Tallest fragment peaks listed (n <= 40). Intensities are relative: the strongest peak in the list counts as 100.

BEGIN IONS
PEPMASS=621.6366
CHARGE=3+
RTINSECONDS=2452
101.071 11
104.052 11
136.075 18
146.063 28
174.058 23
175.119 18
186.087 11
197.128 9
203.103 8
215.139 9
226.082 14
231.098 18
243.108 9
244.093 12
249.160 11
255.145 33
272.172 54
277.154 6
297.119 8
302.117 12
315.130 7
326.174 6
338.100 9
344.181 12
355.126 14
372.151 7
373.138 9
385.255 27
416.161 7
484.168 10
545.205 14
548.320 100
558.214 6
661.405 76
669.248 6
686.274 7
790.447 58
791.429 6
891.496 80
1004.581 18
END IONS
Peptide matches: {"(+42.01)-MQNEEGQITELYIPR": "almost certain, 99%"}
Mods: acetylation on the N-terminus
Chemical formula: C80H127N21O28S
Monoisotopic mass: 1861.8880 Da
Precursor error: -0.0 ppm
Share of listed intensity explained: 95%
Bonds covered: 12 of 14
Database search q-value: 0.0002
Neutral mass: 1861.888 Da
Order taken from the database: E5-Q7
Peak annotations: 175.119 y1, 272.172 y2, 385.255 y3, 548.320 y4, 661.405 y5, 790.447 y6, 891.496 y7, 1004.581 y8, 174.058 b1, 302.117 b2, 416.161 b3, 545.205 b4, 255.145 y2-NH3, 146.063 a1, 186.087 GQ internal, 197.128 IT-H2O internal, 203.103 TE-CO internal, 215.139 IT internal, 226.082 NE-H2O internal, 231.098 TE internal, 243.108 QN internal, 244.093 NE internal, 249.160 LY-CO internal, 277.154 LY internal, 297.119 EGQ-H2O internal, 315.130 EGQ internal, 326.174 ITE-H2O internal, 344.181 ITE internal, 355.126 NEE-H2O internal, 372.151 QNE internal, 373.138 NEE internal, 101.071 immonium Q, 104.052 immonium M, 136.075 immonium Y

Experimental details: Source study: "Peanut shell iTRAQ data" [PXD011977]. The sample comes from Arachis hypogaea. Sample conditions: run type: fraction series; material: shell; extract: high-pH reversed-phase peptide fraction; itraq channels: mixed treatment conditions. Digested with trypsin. The mass spectrometer was TripleTOF 5600.